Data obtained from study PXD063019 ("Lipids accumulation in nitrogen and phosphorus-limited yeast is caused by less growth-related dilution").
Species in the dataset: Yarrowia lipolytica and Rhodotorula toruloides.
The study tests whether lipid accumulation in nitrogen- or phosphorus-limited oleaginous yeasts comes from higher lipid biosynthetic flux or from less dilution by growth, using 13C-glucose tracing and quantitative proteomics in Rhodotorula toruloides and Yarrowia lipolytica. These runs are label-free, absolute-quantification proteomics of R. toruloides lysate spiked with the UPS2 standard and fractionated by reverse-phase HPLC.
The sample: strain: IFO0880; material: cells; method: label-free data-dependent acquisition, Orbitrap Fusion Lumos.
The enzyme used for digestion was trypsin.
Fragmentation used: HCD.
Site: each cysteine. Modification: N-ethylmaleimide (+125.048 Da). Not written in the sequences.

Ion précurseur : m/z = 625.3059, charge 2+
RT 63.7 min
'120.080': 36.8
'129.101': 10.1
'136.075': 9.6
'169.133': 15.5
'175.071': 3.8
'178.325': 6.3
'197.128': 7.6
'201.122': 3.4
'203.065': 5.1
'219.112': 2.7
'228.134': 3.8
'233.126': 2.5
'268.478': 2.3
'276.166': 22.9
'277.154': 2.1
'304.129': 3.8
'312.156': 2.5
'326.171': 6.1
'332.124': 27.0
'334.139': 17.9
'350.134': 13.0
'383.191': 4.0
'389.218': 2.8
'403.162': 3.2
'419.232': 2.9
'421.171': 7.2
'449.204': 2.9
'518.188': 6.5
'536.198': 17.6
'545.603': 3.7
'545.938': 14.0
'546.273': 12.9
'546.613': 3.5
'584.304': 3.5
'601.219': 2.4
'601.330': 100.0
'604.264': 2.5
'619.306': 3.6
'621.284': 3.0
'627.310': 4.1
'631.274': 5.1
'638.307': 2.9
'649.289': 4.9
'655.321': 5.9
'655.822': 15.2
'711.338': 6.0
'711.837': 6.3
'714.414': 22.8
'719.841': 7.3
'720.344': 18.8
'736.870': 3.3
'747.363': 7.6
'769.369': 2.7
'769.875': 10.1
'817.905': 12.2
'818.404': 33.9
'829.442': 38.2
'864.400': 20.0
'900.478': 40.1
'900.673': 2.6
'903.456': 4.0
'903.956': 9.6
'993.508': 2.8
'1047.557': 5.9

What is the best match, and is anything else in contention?
DSFADIPIDTR 99%

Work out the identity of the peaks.
276.166 (y2); 601.330 (y5); 714.414 (y6); 829.442 (y7); 900.478 (y8); 203.065 (b2); 350.134 (b3); 421.171 (b4); 536.198 (b5); 584.304 (y5-NH3); 332.124 (b3-H2O); 403.162 (b4-H2O); 518.188 (b5-H2O); 631.274 (b6-H2O); 175.071 (a2); 219.112 (int FA); 326.171 (int DIP); 334.139 (int FAD); 120.080 (imm. F)

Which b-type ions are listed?
b2, b3, b4 and b5.

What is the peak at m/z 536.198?
The ion observed at m/z 536.198 is b5. It represents the first 5 residues (DSFAD), charge 1+.

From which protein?
Mitochondrial ribosomal subunit protein-domain containing protein (FGENESH: predicted gene_7.317, A0A0K3CLH9, Rhodotorula toruloides), residues 210 to 220.

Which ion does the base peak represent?
That peak, m/z 601.330, is y5: the last 5 residues (PIDTR), charge 1+.